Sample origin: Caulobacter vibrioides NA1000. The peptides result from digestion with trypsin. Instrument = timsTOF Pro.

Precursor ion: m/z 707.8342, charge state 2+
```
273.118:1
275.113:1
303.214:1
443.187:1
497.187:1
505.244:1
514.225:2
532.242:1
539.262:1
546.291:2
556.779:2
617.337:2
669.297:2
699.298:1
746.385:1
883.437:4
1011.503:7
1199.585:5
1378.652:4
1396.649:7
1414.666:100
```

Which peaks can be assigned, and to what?
y2: 303.214
y4: 546.291
y5: 617.337
y6: 746.385
y7: 883.437
y9: 1011.503
y10++: 556.779
y11: 1199.585
b7: 532.242
b8: 669.297
b6-H2O: 443.187
b7-H2O: 514.225
precursor: 1414.666

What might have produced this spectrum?
SGASTGAHEANEKR
ID confidence: 99%

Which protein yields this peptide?
Enolase (eno, B8GW68), residues 39 to 52.

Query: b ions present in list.
b7 and b8.

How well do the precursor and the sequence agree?
The m/z calculates to 707.8371, so the error is -4.1 ppm.

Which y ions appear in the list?
y2, y4, y5, y6, y7, y9, y10 and y11.